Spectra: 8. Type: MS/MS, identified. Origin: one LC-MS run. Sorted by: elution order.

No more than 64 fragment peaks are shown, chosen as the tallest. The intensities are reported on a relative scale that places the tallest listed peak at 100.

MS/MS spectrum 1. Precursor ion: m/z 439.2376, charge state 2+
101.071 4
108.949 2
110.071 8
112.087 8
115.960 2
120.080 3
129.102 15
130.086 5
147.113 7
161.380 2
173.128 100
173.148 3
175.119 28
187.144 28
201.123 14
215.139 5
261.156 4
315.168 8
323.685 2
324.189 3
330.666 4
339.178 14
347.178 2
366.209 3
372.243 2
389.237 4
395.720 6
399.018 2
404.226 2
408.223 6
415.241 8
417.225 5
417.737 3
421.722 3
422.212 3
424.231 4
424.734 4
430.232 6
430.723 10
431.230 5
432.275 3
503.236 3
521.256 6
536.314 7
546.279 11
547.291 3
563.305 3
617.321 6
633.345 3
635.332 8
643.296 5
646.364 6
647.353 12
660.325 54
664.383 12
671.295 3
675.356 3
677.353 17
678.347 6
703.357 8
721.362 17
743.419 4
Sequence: SINMTRR, probability 98%
Mods: none
Chemical formula: C34H64N14O11S
Share of listed intensity explained: 56%
Stretches of unproven order: T5-R6
Peak assignments:
101.071 4 ?
108.949 2 ?
110.071 8 ?
112.087 8 imm. R-NH3
115.960 2 ?
120.080 3 ?
129.102 15 ?
130.086 5 ?
147.113 7 ?
161.380 2 ?
173.128 100 a2
173.148 3 ?
175.119 28 y1
187.144 28 ?
201.123 14 b2
215.139 5 ?
261.156 4 ?
315.168 8 b3
323.685 2 ?
324.189 3 ?
330.666 4 y5-NH3^2
339.178 14 y5^2
347.178 2 ?
366.209 3 ?
372.243 2 ?
389.237 4 ?
395.720 6 y6^2
399.018 2 ?
404.226 2 ?
408.223 6 ?
415.241 8 y3-NH3
417.225 5 ?
417.737 3 ?
421.722 3 ?
422.212 3 ?
424.231 4 ?
424.734 4 ?
430.232 6 precursor-H2O^2
430.723 10 precursor-NH3^2
431.230 5 ?
432.275 3 y3
503.236 3 internal NMTR
521.256 6 ?
536.314 7 ?
546.279 11 y4-NH3
547.291 3 ?
563.305 3 y4
617.321 6 ?
633.345 3 ?
635.332 8 ?
643.296 5 ?
646.364 6 ?
647.353 12 ?
660.325 54 y5-NH3
664.383 12 ?
671.295 3 ?
675.356 3 ?
677.353 17 y5
678.347 6 ?
703.357 8 b6
721.362 17 ?
743.419 4 ?

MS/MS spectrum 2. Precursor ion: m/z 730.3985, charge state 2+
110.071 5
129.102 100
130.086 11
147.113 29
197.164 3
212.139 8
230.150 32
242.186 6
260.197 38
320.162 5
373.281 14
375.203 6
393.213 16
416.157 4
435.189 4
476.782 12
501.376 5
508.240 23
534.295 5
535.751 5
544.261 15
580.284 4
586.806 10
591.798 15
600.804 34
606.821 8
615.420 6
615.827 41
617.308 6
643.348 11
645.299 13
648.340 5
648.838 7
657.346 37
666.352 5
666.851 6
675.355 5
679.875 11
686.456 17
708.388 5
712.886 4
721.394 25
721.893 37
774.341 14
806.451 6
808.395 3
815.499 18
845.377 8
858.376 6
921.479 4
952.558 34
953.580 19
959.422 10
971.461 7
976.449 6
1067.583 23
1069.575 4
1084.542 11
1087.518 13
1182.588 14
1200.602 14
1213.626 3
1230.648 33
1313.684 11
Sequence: TKYDHEANKLLK, probability 99%
Mods: none
Chemical formula: C65H106N18O20
Share of listed intensity explained: 86%
Stretches of unproven order: none
Peak assignments:
110.071 5 imm. H
129.102 100 y1-H2O
130.086 11 y1-NH3
147.113 29 y1
197.164 3 ?
212.139 8 b2-H2O
230.150 32 b2
242.186 6 y2-H2O
260.197 38 y2
320.162 5 ?
373.281 14 y3
375.203 6 b3-H2O
393.213 16 b3
416.157 4 internal YDH
435.189 4 ?
476.782 12 y8^2
501.376 5 y4
508.240 23 b4
534.295 5 y9^2
535.751 5 b9-NH3^2
544.261 15 b9^2
580.284 4 ?
586.806 10 ?
591.798 15 b10-H2O^2
600.804 34 b10^2
606.821 8 y10-H2O^2
615.420 6 y5
615.827 41 y10^2
617.308 6 a5
643.348 11 ?
645.299 13 b5
648.340 5 b11-H2O^2
648.838 7 b11-NH3^2
657.346 37 b11^2
666.352 5 ?
666.851 6 ?
675.355 5 ?
679.875 11 y11^2
686.456 17 y6
708.388 5 ?
712.886 4 ?
721.394 25 precursor-H2O^2
721.893 37 precursor-H2O^2 iso1
774.341 14 b6
806.451 6 ?
808.395 3 ?
815.499 18 y7
845.377 8 b7
858.376 6 ?
921.479 4 ?
952.558 34 y8
953.580 19 ?
959.422 10 b8
971.461 7 ?
976.449 6 ?
1067.583 23 y9
1069.575 4 ?
1084.542 11 ?
1087.518 13 b9
1182.588 14 b10-H2O
1200.602 14 b10
1213.626 3 y10-NH3
1230.648 33 y10
1313.684 11 b11

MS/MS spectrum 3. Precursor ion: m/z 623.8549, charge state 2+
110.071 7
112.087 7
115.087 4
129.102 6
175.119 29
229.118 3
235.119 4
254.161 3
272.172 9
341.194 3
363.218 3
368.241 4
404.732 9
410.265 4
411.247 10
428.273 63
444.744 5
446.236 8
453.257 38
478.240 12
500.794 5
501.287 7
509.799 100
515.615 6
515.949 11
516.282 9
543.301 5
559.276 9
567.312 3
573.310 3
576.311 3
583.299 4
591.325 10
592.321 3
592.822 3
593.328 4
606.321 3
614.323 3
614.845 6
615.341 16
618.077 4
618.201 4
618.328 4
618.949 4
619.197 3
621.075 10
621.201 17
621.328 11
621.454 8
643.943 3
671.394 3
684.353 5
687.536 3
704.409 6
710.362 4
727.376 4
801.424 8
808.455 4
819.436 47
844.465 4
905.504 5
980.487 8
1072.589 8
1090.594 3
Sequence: HPLSREAPLAR, probability 90%
Mods: none
Chemical formula: C54H91N19O15
Share of listed intensity explained: 16%
Stretches of unproven order: H1-P2, L3-R5, E6-P8
Peak assignments:
110.071 7 imm. H
112.087 7 imm. R-NH3
115.087 4 ?
129.102 6 ?
175.119 29 y1
229.118 3 ?
235.119 4 b2
254.161 3 ?
272.172 9 ?
341.194 3 ?
363.218 3 ?
368.241 4 ?
404.732 9 ?
410.265 4 ?
411.247 10 ?
428.273 63 ?
444.744 5 b8^2
446.236 8 ?
453.257 38 ?
478.240 12 ?
500.794 5 ?
501.287 7 b9^2
509.799 100 ?
515.615 6 ?
515.949 11 ?
516.282 9 ?
543.301 5 ?
559.276 9 ?
567.312 3 ?
573.310 3 ?
576.311 3 ?
583.299 4 ?
591.325 10 b5
592.321 3 ?
592.822 3 ?
593.328 4 ?
606.321 3 ?
614.323 3 ?
614.845 6 precursor-H2O^2
615.341 16 precursor-NH3^2
618.077 4 ?
618.201 4 ?
618.328 4 ?
618.949 4 ?
619.197 3 ?
621.075 10 ?
621.201 17 ?
621.328 11 ?
621.454 8 ?
643.943 3 ?
671.394 3 ?
684.353 5 ?
687.536 3 ?
704.409 6 ?
710.362 4 ?
727.376 4 ?
801.424 8 ?
808.455 4 ?
819.436 47 ?
844.465 4 ?
905.504 5 ?
980.487 8 ?
1072.589 8 b10
1090.594 3 ?

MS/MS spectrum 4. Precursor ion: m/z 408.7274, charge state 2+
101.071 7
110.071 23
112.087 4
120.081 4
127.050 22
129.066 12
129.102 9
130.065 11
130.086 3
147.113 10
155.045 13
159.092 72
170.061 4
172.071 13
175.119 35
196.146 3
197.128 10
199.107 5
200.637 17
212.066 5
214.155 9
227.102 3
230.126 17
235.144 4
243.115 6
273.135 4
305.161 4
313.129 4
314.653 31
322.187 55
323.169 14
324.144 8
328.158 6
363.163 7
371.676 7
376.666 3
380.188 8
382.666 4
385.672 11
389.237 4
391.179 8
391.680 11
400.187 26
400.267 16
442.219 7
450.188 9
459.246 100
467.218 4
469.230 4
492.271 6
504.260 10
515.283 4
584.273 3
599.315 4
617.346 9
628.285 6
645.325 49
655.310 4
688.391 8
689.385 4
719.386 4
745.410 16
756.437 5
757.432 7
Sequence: AGALDLEK, probability 90%
Mods: none
Chemical formula: C35H61N9O13
Share of listed intensity explained: 11%
Stretches of unproven order: L6-E7
Peak assignments:
101.071 7 a2
110.071 23 ?
112.087 4 ?
120.081 4 ?
127.050 22 ?
129.066 12 b2
129.102 9 y1-H2O
130.065 11 ?
130.086 3 y1-NH3
147.113 10 y1
155.045 13 ?
159.092 72 ?
170.061 4 ?
172.071 13 ?
175.119 35 ?
196.146 3 ?
197.128 10 ?
199.107 5 ?
200.637 17 ?
212.066 5 ?
214.155 9 ?
227.102 3 ?
230.126 17 ?
235.144 4 ?
243.115 6 ?
273.135 4 ?
305.161 4 ?
313.129 4 ?
314.653 31 ?
322.187 55 ?
323.169 14 ?
324.144 8 ?
328.158 6 ?
363.163 7 ?
371.676 7 ?
376.666 3 ?
380.188 8 ?
382.666 4 ?
385.672 11 ?
389.237 4 y3
391.179 8 ?
391.680 11 ?
400.187 26 ?
400.267 16 ?
442.219 7 ?
450.188 9 ?
459.246 100 ?
467.218 4 ?
469.230 4 ?
492.271 6 ?
504.260 10 y4
515.283 4 ?
584.273 3 ?
599.315 4 ?
617.346 9 y5
628.285 6 ?
645.325 49 ?
655.310 4 ?
688.391 8 y6
689.385 4 ?
719.386 4 ?
745.410 16 y7
756.437 5 ?
757.432 7 ?

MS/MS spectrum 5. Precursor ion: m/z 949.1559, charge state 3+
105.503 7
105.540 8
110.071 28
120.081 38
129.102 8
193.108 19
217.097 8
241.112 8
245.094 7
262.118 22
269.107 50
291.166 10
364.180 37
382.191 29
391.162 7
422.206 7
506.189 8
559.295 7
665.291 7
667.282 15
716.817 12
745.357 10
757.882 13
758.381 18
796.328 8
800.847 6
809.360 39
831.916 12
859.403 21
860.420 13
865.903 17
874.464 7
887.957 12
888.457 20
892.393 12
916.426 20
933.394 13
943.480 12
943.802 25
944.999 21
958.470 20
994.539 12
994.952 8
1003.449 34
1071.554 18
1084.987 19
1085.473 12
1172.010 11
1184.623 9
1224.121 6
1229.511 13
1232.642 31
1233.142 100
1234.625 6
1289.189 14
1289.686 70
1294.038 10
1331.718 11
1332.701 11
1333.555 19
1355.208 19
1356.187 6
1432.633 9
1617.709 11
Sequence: HMLPELKREHGADFIIVNGENAAAGR, probability 90%
Mods: none
Chemical formula: C123H197N39O37S
Share of listed intensity explained: 37%
Stretches of unproven order: H1-M2, P4-D13, F14-I15, G19-E20, N21-R26
Peak assignments:
105.503 7 ?
105.540 8 ?
110.071 28 imm. H
120.081 38 imm. F
129.102 8 ?
193.108 19 ?
217.097 8 ?
241.112 8 a2
245.094 7 ?
262.118 22 ?
269.107 50 b2
291.166 10 ?
364.180 37 b3-H2O
382.191 29 b3
391.162 7 internal GADF
422.206 7 ?
506.189 8 ?
559.295 7 y6
665.291 7 ?
667.282 15 ?
716.817 12 ?
745.357 10 y8
757.882 13 b13^2
758.381 18 b13^2 iso1
796.328 8 ?
800.847 6 ?
809.360 39 ?
831.916 12 ?
859.403 21 y9
860.420 13 ?
865.903 17 ?
874.464 7 ?
887.957 12 b15^2
888.457 20 b15^2 iso1
892.393 12 ?
916.426 20 ?
933.394 13 ?
943.480 12 precursor-NH3^3
943.802 25 ?
944.999 21 ?
958.470 20 y10
994.539 12 ?
994.952 8 ?
1003.449 34 ?
1071.554 18 y11
1084.987 19 ?
1085.473 12 ?
1172.010 11 ?
1184.623 9 ?
1224.121 6 y23-NH3^2
1229.511 13 ?
1232.642 31 y23^2
1233.142 100 ?
1234.625 6 ?
1289.189 14 y24^2
1289.686 70 ?
1294.038 10 ?
1331.718 11 y13
1332.701 11 ?
1333.555 19 ?
1355.208 19 ?
1356.187 6 ?
1432.633 9 ?
1617.709 11 ?

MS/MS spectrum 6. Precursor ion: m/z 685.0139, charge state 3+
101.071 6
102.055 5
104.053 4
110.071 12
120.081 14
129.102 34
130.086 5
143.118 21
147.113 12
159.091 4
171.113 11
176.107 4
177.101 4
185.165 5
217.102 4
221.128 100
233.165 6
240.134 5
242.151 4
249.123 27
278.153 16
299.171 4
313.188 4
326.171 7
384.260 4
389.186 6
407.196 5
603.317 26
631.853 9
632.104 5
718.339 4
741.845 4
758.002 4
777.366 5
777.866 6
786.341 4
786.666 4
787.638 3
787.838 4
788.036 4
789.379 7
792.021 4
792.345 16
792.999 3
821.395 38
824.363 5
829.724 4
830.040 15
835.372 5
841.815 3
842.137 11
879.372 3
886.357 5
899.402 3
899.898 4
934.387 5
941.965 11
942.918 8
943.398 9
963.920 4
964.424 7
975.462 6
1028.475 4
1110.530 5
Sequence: AVAGLPPEHAPEFMEAMKK, probability 90%
Mods: none
Chemical formula: C92H145N23O26S2
Share of listed intensity explained: 30%
Stretches of unproven order: A1-V2, P6-A10, P11-K18
Peak assignments:
101.071 6 ?
102.055 5 imm. E
104.053 4 imm. M
110.071 12 imm. H
120.081 14 imm. F
129.102 34 y1-H2O
130.086 5 y1-NH3
143.118 21 a2
147.113 12 y1
159.091 4 ?
171.113 11 b2
176.107 4 ?
177.101 4 ?
185.165 5 ?
217.102 4 ?
221.128 100 ?
233.165 6 ?
240.134 5 ?
242.151 4 b3
249.123 27 ?
278.153 16 ?
299.171 4 b4
313.188 4 ?
326.171 7 ?
384.260 4 ?
389.186 6 ?
407.196 5 ?
603.317 26 ?
631.853 9 ?
632.104 5 ?
718.339 4 ?
741.845 4 ?
758.002 4 ?
777.366 5 ?
777.866 6 ?
786.341 4 ?
786.666 4 ?
787.638 3 ?
787.838 4 ?
788.036 4 ?
789.379 7 ?
792.021 4 ?
792.345 16 ?
792.999 3 ?
821.395 38 y14^2
824.363 5 ?
829.724 4 ?
830.040 15 ?
835.372 5 ?
841.815 3 ?
842.137 11 ?
879.372 3 ?
886.357 5 ?
899.402 3 ?
899.898 4 ?
934.387 5 ?
941.965 11 y17^2
942.918 8 ?
943.398 9 ?
963.920 4 ?
964.424 7 ?
975.462 6 ?
1028.475 4 ?
1110.530 5 y9
Likely co-fragmented peptide: TFICSEKEEDAGPTNHWADPVEMK/4 at m/z 684.31, with b2 249.123, y2 278.153, y3 407.196, y5 603.317, y6 718.339, y7 789.379, y8 975.462

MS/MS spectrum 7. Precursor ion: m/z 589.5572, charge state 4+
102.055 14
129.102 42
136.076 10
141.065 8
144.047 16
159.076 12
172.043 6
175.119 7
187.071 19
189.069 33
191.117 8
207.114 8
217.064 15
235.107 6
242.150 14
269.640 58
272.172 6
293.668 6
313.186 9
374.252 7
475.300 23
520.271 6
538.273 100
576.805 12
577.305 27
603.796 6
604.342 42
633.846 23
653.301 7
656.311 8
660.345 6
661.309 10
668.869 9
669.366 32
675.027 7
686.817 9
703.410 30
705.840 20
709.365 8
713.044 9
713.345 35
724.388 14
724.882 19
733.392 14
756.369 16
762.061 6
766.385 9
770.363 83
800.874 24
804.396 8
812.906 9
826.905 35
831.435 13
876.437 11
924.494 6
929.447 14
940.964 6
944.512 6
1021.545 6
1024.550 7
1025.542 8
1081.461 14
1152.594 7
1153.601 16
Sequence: AFDYRAIDRSSQEIVETAKR, probability 99%
Mods: none
Chemical formula: C101H163N31O34
Share of listed intensity explained: 30%
Stretches of unproven order: D3-R5, A6-Q12, A18-K19
Peak assignments:
102.055 14 imm. E
129.102 42 ?
136.076 10 imm. Y
141.065 8 ?
144.047 16 ?
159.076 12 ?
172.043 6 ?
175.119 7 y1
187.071 19 ?
189.069 33 ?
191.117 8 a2
207.114 8 ?
217.064 15 ?
235.107 6 ?
242.150 14 ?
269.640 58 ?
272.172 6 ?
293.668 6 y5-H2O^2
313.186 9 ?
374.252 7 y3
475.300 23 y4
520.271 6 ?
538.273 100 ?
576.805 12 ?
577.305 27 ?
603.796 6 ?
604.342 42 y5
633.846 23 ?
653.301 7 b5
656.311 8 ?
660.345 6 ?
661.309 10 ?
668.869 9 ?
669.366 32 ?
675.027 7 ?
686.817 9 ?
703.410 30 y6
705.840 20 b12^2
709.365 8 ?
713.044 9 y18^3
713.345 35 ?
724.388 14 ?
724.882 19 ?
733.392 14 ?
756.369 16 ?
762.061 6 y19^3
766.385 9 ?
770.363 83 b13^2
800.874 24 ?
804.396 8 ?
812.906 9 ?
826.905 35 b14^2
831.435 13 ?
876.437 11 b15^2
924.494 6 ?
929.447 14 ?
940.964 6 b16^2
944.512 6 ?
1021.545 6 ?
1024.550 7 ?
1025.542 8 ?
1081.461 14 ?
1152.594 7 ?
1153.601 16 ?

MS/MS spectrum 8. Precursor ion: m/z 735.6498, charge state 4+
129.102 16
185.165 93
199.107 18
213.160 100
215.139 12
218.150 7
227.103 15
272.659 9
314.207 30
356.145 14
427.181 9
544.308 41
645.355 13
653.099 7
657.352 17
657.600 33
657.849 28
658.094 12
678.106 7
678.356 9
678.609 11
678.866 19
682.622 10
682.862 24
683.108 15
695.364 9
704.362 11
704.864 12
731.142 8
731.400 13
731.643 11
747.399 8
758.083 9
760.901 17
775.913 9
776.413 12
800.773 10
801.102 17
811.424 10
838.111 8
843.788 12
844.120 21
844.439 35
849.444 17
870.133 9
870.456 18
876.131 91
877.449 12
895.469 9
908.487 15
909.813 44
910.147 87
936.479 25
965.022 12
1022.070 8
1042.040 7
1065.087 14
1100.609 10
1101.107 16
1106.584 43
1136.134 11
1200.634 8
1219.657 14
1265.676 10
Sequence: VLTPEEAASLIKHGHHIGLSGFTPAGTAK, probability 99%
Mods: none
Chemical formula: C132H211N37O39
Share of listed intensity explained: 82%
Stretches of unproven order: V1-L2, S9-L10, G18-L19, G21-F22, P24-T27, A28-K29
Peak assignments:
129.102 16 y1-H2O
185.165 93 a2
199.107 18 internal TP
213.160 100 b2
215.139 12 internal LT
218.150 7 y2
227.103 15 internal PE
272.659 9 y6^2
314.207 30 b3
356.145 14 internal PEE
427.181 9 internal PEEA
544.308 41 y6
645.355 13 y7
653.099 7 ?
657.352 17 y26^4
657.600 33 y26^4 iso1
657.849 28 y26^4 iso2
658.094 12 y26^4 iso3
678.106 7 ?
678.356 9 ?
678.609 11 ?
678.866 19 y14^2
682.622 10 ?
682.862 24 ?
683.108 15 ?
695.364 9 ?
704.362 11 ?
704.864 12 ?
731.142 8 precursor-H2O^4
731.400 13 precursor-NH3^4
731.643 11 ?
747.399 8 y15^2
758.083 9 ?
760.901 17 ?
775.913 9 y16^2
776.413 12 y16^2 iso1
800.773 10 y24^3
801.102 17 y24^3 iso1
811.424 10 b8
838.111 8 ?
843.788 12 y25^3
844.120 21 y25^3 iso1
844.439 35 y17^2
849.444 17 y9
870.133 9 ?
870.456 18 ?
876.131 91 y26^3
877.449 12 ?
895.469 9 ?
908.487 15 y18^2
909.813 44 y27^3
910.147 87 y27^3 iso1
936.479 25 y10
965.022 12 y19^2
1022.070 8 ?
1042.040 7 ?
1065.087 14 y21^2
1100.609 10 y22^2
1101.107 16 y22^2 iso1
1106.584 43 y12
1136.134 11 y23^2
1200.634 8 y24^2
1219.657 14 y13
1265.676 10 ?

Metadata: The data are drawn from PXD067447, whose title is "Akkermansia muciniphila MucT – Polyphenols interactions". Species of origin: Akkermansia muciniphila ATCC BAA-835. Sample conditions: strain: MucT (ATCC BAA-835); material: cells; medium: basal medium; treatment: vehicle control; time: 21 h. Digestion: trypsin. Note that the data were acquired on Orbitrap Exploris 480 with HCD fragmentation.